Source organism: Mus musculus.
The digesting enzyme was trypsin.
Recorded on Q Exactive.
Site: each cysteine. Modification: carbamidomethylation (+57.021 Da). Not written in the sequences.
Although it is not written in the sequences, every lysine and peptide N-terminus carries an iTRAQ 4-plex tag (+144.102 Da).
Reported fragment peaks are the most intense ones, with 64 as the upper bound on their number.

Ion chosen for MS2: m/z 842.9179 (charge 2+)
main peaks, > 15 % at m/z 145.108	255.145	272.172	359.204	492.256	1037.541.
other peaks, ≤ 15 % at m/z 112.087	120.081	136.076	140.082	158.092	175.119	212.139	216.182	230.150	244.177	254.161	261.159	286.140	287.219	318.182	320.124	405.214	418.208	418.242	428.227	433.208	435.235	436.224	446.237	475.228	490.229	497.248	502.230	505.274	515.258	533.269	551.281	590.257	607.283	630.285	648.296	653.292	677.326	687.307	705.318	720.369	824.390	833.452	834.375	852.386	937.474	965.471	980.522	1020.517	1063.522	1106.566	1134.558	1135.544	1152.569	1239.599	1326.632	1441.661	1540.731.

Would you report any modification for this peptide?
Yes, list deamidation on N5.

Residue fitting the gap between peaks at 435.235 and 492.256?
The residue mass of glycine (G) is 57.021, which matches the gap of 57.021.

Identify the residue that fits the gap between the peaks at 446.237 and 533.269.
The distance between the peaks is 87.032, which fits the residue mass of serine (S), 87.032.

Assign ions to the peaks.
  175.119 y1 +R
  272.172 y2 +P
  435.235 y3 +Y
  492.256 y4 +G
  607.283 y5 +D
  720.369 y6 +I
  833.452 y7 +L
  980.522 y8 +F
  1037.541 y9 +G
  1152.569 y10 +N[+0.9840]
  1239.599 y11 +S
  1326.632 y12 +S
  1441.661 y13 +D
  244.177 b1 +V
  359.204 b2 +D
  446.237 b3 +S
  533.269 b4 +S
  648.296 b5 +N[+0.9840]
  705.318 b6 +G
  852.386 b7 +F
  965.471 b8 +L
  158.092 y1-NH3
  254.161 y2-H2O
  255.145 y2-NH3
  418.208 y3-NH3
  475.228 y4-NH3
  590.257 y5-NH3
  1020.517 y9-NH3
  1134.558 y10-H2O
  1135.544 y10-NH3
  428.227 b3-H2O
  515.258 b4-H2O
  630.285 b5-H2O
  687.307 b6-H2O
  834.375 b7-H2O
  216.182 a1
  418.242 a3
  505.274 a4
  677.326 a6
  824.390 a7
  937.474 a8
  261.159 internal-FL
  286.140 internal-IDG
  318.182 internal-GFL
  320.124 internal-N[+0.9840]GF
  433.208 internal-N[+0.9840]GFL
  112.087 R-NH3 immonium
  120.081 F immonium
  136.076 Y immonium
  145.108 tag ion

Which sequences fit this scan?
1. VDSSN[+0.9840]GFLIDGYPR (0.99)

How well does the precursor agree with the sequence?
The calculated m/z is 842.9186, so the error is -0.8 ppm.